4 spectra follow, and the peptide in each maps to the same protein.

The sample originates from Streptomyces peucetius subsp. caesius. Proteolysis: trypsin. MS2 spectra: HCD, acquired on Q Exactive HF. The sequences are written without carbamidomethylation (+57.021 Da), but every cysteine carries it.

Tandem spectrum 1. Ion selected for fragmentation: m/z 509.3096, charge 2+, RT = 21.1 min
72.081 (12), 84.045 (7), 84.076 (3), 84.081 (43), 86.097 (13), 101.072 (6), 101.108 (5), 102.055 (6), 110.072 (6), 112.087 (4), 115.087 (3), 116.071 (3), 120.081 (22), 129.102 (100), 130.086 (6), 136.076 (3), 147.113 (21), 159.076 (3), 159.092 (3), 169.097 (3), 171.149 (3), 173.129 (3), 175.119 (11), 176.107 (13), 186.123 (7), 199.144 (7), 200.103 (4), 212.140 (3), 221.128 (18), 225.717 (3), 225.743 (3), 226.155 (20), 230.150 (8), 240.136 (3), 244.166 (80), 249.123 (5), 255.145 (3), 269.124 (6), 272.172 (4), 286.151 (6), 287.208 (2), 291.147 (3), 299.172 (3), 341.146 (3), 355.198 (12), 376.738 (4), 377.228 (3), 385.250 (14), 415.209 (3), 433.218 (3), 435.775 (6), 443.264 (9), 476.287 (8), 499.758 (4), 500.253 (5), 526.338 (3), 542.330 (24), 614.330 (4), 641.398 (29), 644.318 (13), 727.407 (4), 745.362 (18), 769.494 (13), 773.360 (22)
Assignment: FTKVVAQPK (confident, 99%)
Ions assigned: 147.113 (y1) | 244.166 (y2) | 443.264 (y4) | 542.330 (y5) | 641.398 (y6) | 769.494 (y7) | 385.250 (y7(2+)) | 435.775 (y8(2+)) | 249.123 (b2) | 476.287 (b4) | 129.102 (y1-18) | 130.086 (y1-17) | 226.155 (y2-18) | 355.198 (y3-17) | 376.738 (y7-17(2+)) | 221.128 (a2) | 171.149 (int(VV-28)) | 199.144 (int(VV)) | 200.103 (int(AQ)) | 212.140 (int(TK-18)) | 230.150 (int(TK)) | 299.172 (int(VAQ)) | 72.081 (immonium V) | 84.045 (immonium Q-17) | 84.081 (immonium K-17) | 101.072 (immonium Q) | 101.108 (immonium K) | 120.081 (immonium F)

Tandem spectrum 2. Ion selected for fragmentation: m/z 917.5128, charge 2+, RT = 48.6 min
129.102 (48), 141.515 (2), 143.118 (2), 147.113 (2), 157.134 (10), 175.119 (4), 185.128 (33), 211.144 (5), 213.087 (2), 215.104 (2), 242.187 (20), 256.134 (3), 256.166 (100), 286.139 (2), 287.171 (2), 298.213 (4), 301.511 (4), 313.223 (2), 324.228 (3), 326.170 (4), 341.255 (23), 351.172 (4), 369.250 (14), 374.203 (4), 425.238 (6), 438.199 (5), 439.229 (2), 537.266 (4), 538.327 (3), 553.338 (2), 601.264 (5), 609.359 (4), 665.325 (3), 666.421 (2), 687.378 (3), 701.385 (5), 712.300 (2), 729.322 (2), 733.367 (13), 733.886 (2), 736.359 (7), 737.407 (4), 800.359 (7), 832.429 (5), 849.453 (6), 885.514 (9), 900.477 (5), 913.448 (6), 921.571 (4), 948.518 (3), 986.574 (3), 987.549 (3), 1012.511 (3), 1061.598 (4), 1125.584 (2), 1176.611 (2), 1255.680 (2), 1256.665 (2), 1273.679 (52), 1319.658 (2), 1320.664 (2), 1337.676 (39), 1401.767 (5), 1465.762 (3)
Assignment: IAALKPDLVIAQYSGM[Oxidation]K (confident, 99%)
Ions assigned: 147.113 (y1) | 351.172 (y3) | 438.199 (y4) | 601.264 (y5) | 729.322 (y6) | 800.359 (y7) | 913.448 (y8) | 1012.511 (y9) | 1125.584 (y10) | 1337.676 (y12) | 1465.762 (y13) | 185.128 (b2) | 256.166 (b3) | 369.250 (b4) | 921.571 (b9) | 129.102 (y1-18) | 287.171 (y3-64) | 374.203 (y4-64) | 537.266 (y5-64) | 665.325 (y6-64) | 712.300 (y6-17) | 736.359 (y7-64) | 948.518 (y9-64) | 1061.598 (y10-64) | 1273.679 (y12-64) | 1319.658 (y12-18) | 1320.664 (y12-17) | 1401.767 (y13-64) | 157.134 (a2) | 341.255 (a4) | 885.514 (precursor-64(2+)) | 213.087 (int(PD)) | 242.187 (int(LK)) | 313.223 (int(ALK)) | 326.170 (int(PDL)) | 425.238 (int(PDLV)) | 609.359 (int(PDLVIA))

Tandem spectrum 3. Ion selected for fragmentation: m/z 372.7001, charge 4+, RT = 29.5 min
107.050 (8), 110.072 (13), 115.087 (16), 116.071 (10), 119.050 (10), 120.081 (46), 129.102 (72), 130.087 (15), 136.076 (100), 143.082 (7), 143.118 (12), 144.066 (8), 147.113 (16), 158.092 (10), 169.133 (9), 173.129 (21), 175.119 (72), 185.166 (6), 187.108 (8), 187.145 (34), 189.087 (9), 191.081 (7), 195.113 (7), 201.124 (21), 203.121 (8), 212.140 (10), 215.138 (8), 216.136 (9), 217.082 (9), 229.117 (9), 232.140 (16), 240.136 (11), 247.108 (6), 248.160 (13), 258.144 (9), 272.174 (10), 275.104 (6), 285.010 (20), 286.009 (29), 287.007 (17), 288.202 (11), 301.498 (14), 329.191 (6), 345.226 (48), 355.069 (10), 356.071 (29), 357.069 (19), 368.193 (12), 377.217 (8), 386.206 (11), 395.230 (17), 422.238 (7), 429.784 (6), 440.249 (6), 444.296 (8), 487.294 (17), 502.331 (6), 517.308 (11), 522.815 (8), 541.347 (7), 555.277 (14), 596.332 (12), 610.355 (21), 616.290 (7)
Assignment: KEQYDTLSKFTK (confident, 99%)
Ions assigned: 147.113 (y1) | 248.160 (y2) | 395.230 (y3) | 610.355 (y5) | 368.193 (y9(3+)) | 258.144 (b2) | 386.206 (b3) | 129.102 (y1-18) | 130.087 (y1-17) | 116.071 (y2-17(2+)) | 377.217 (y3-18) | 240.136 (b2-18) | 120.081 (immonium F) | 136.076 (immonium Y)

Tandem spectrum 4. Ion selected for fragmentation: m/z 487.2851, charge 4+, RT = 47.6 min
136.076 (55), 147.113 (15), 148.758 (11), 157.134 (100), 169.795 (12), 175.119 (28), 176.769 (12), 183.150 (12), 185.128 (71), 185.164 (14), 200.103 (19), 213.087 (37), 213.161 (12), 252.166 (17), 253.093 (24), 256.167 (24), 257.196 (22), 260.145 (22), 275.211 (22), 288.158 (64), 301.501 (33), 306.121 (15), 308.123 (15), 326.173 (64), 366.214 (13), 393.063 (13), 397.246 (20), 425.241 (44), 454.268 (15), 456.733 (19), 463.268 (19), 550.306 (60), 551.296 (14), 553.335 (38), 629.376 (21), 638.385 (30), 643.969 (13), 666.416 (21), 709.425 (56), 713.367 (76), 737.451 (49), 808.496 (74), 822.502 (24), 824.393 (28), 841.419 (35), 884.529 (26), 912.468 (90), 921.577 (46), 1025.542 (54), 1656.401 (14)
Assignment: IAALKPDLVIAQYSGMKK (confident, 99%)
Ions assigned: 147.113 (y1) | 275.211 (y2) | 463.268 (y4) | 550.306 (y5) | 713.367 (y6) | 841.419 (y7) | 912.468 (y8) | 456.733 (y8(2+)) | 1025.542 (y9) | 185.128 (b2) | 256.167 (b3) | 709.425 (b7) | 822.502 (b8) | 921.577 (b9) | 257.196 (y2-18) | 824.393 (y7-17) | 157.134 (a2) | 185.164 (int(LV-28)) | 200.103 (int(AQ)) | 213.087 (int(PD)) | 213.161 (int(LV)) | 260.145 (int(MK)) | 308.123 (int(YSG)) | 326.173 (int(PDL)) | 425.241 (int(PDLV)) | 454.268 (int(LKPD)) | 136.076 (immonium Y)

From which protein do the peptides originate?
Iron-siderophore ABC transporter substrate-binding protein (OGH68_30810, A0ABY6IEI3).

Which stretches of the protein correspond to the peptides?
IAALKPDLVIAQYSGMK (133-149), IAALKPDLVIAQYSGMKK (133-150), KEQYDTLSKFTK (150-161), FTKVVAQPK (159-167).

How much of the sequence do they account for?
Of 347 residues, they cover 35 (10%).